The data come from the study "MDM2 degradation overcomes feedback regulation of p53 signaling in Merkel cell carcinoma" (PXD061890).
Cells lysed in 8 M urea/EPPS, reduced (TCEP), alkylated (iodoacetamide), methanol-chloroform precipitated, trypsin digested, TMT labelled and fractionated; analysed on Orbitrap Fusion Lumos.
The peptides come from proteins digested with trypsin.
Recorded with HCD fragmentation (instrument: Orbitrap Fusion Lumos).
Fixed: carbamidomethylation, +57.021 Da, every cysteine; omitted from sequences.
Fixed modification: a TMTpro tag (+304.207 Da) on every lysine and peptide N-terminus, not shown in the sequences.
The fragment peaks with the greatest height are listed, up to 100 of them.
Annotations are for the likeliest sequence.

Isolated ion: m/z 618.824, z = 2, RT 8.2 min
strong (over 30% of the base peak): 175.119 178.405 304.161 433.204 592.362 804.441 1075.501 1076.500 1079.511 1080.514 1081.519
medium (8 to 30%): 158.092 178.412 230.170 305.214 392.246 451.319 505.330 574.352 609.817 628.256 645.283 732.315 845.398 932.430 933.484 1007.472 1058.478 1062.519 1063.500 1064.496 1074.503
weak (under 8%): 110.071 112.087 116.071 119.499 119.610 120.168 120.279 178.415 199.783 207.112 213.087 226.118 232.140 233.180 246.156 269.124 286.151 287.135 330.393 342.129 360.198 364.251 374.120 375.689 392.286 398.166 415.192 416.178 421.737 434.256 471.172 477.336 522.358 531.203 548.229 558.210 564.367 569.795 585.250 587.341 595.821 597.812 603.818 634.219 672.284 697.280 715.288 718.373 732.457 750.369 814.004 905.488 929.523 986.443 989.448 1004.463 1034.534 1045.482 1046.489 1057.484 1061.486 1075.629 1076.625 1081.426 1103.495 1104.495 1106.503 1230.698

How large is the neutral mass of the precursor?
It comes to 1235.633 Da, via (m/z − 1.00728) × 2.

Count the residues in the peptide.
The peptide is 8 residues long.

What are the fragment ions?
imm. R-NH3 = 112.087 | y1-NH3 = 158.092 | y1 = 175.119 | y2-H2O = 286.151 | y2-NH3 = 287.135 | y2 = 304.161 | whole tag = 305.214 | int. PDE = 342.129 | a1 = 364.251 | int. DEE = 374.120 | b1 = 392.246 | y3-H2O = 415.192 | y3-NH3 = 416.178 | y3 = 433.204 | int. PDEE = 471.172 | a2 = 477.336 | b2 = 505.330 | y4-NH3 = 531.203 | y4 = 548.229 | a3 = 564.367 | b3-H2O = 574.352 | b3 = 592.362 | parent-H2O++ = 609.817 | y5-NH3 = 628.256 | y5 = 645.283 | y6-NH3 = 715.288 | y6 = 732.315 | b5 = 804.441 | y7 = 845.398 | a6 = 905.488 | b6 = 933.484 | a7 = 1034.534 | b7 = 1062.519

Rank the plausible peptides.
SLSPDEER 99%

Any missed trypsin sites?
No missed cleavages.